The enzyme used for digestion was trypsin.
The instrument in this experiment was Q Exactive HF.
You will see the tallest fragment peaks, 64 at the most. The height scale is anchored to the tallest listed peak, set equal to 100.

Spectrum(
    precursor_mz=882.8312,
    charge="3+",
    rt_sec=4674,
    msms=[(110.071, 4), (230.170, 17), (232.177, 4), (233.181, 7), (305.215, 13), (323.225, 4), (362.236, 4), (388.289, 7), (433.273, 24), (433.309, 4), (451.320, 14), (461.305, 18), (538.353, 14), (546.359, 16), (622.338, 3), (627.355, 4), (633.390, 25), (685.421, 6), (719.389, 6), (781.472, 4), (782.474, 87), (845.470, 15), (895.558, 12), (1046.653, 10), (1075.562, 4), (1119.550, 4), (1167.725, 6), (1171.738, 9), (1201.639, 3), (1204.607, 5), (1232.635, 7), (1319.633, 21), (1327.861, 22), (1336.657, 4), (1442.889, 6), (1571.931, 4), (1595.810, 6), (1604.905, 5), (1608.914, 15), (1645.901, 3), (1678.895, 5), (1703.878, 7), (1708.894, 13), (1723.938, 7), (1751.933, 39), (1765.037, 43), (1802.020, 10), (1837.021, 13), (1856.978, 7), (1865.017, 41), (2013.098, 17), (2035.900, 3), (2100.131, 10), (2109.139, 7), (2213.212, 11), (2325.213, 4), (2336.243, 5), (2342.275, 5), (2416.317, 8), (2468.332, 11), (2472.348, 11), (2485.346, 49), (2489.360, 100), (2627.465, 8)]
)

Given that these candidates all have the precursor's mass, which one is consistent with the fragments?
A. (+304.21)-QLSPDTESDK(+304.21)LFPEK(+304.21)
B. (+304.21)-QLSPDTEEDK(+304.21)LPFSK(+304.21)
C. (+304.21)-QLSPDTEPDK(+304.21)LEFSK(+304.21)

B, sequence (+304.21)-QLSPDTEEDK(+304.21)LPFSK(+304.21).

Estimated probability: 0.99
Marked peaks: 305.215 cleaved tag, 433.273 b(1), 433.309 y(1)-H2O, 451.320 y(1), 538.353 y(2), 546.359 b(2), 633.390 b(3), 685.421 y(3), 782.474 y(4), 845.470 b(5), 895.558 y(5), 1075.562 b(7), 1204.607 b(8), 1319.633 b(9), 1327.861 y(6), 1442.889 y(7), 1571.931 y(8), 1723.938 a(10), 1751.933 b(10), 1802.020 y(10), 1837.021 a(11), 1865.017 b(11), 2109.139 b(13)